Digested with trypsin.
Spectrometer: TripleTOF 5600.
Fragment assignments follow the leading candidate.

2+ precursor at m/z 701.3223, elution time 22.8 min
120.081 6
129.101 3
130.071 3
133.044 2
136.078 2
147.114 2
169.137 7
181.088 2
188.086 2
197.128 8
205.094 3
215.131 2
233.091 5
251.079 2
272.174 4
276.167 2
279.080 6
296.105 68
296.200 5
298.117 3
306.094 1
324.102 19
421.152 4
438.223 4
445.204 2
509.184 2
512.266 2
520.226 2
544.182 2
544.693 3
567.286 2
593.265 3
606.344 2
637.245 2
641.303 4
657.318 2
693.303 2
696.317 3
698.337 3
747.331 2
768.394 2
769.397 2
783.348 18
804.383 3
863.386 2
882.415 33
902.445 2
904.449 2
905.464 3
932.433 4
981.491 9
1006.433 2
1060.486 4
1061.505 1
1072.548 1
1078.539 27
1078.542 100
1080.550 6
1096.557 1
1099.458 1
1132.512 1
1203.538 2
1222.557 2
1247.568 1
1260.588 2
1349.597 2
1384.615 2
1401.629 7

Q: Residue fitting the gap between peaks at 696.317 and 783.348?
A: Gap 87.031: serine (S), residue mass 87.032.

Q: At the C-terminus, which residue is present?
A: That is lysine (K).

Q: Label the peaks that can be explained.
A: 129.10 [y1-H2O]; 133.04 [a1]; 136.08 [imm Y]; 147.11 [y1]; 197.13 [int PV]; 296.11 [a2]; 296.20 [int PVV]; 306.09 [b2-H2O]; 324.10 [b2]; 421.15 [b3]; 520.23 [b4]; 567.29 [y4]; 696.32 [y5]; 783.35 [y6]; 882.42 [y7]; 981.49 [y8]; 1061.51 [y9-NH3]; 1078.54 [y9]; 1401.63 [parent]

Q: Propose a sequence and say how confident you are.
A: C(cam)YPVVSEEYQK 0.99

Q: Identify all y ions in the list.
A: y1, y4, y5, y6, y7, y8 and y9.

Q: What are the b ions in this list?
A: b2, b3 and b4.

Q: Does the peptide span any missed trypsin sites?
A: None were missed.